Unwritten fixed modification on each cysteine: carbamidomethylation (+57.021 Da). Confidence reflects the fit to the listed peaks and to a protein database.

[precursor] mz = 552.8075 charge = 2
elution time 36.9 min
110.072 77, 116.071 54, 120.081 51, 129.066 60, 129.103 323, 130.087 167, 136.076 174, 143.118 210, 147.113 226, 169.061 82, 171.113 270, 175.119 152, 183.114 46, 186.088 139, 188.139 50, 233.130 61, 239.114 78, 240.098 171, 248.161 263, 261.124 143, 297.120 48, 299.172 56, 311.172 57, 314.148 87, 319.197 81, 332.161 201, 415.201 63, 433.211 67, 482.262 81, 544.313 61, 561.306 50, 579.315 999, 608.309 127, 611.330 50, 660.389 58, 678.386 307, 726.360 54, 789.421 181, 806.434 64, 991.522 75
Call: LGQQVPYATK (prob. 99%)
Mods: none; Calculated monoisotopic mass: 1103.5975 Da; Observed mass: 1103.600 Da
Fragment matches: 129.103 -> y(1)-18; 130.087 -> y(1)-17; 136.076 -> imm. Y; 143.118 -> a(2); 147.113 -> y(1); 171.113 -> b(2); 186.088 -> internal GQ; 233.130 -> internal PY-28; 248.161 -> y(2); 261.124 -> internal PY; 299.172 -> b(3); 314.148 -> internal GQQ; 319.197 -> y(3); 332.161 -> internal PYA; 433.211 -> internal PYAT; 482.262 -> y(4); 561.306 -> y(5)-18; 579.315 -> y(5); 678.386 -> y(6); 789.421 -> y(7)-17; 991.522 -> y(9)

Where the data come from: In terms of species, the sample is from Homo sapiens. Fragmentation method: HCD.